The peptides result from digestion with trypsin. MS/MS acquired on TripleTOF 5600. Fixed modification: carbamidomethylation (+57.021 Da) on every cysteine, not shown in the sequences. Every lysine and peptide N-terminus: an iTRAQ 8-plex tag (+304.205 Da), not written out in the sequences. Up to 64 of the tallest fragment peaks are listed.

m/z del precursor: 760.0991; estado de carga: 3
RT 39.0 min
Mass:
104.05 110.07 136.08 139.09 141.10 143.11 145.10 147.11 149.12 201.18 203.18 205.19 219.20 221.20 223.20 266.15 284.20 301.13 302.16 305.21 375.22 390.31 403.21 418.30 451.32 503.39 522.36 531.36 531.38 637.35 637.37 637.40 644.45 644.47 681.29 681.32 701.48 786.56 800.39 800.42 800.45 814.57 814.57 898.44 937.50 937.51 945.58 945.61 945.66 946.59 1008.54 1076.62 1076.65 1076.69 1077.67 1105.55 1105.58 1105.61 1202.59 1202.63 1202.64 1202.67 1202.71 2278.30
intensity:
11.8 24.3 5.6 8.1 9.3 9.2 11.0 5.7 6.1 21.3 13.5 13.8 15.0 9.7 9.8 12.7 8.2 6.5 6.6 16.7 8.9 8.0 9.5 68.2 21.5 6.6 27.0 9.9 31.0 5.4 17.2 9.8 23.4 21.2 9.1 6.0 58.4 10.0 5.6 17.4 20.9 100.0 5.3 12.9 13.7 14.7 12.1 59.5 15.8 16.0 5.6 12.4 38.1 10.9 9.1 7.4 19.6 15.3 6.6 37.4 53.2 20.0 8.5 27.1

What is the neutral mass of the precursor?
2277.275 Da, which is the difference m/z − 1.00728 multiplied by 3.

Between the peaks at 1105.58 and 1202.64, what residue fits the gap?
Gap: 97.06 | Match: proline (P) | Residue mass: 97.05

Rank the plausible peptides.
#1 LILGLMMPPAHYDAK (high, 99%)

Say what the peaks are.
104.05 is M immonium, 110.07 is H immonium, 136.08 is Y immonium, 266.15 is internal-PPA, 305.21 is tag ion, 390.31 is a1, 418.30 is b1, 451.32 is y1, 503.39 is a2, 522.36 is y2, 531.38 is b2, 644.47 is b3, 701.48 is b4, 800.45 is y4, 814.57 is b5, 937.51 is y5, 945.61 is b6, 1008.54 is y6, 1076.65 is b7, 1105.58 is y7, 1202.64 is y8, 2278.30 is p

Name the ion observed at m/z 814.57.
The ion at m/z 814.57 is b5, corresponding to the first 5 residues (LILGL), charge 1+.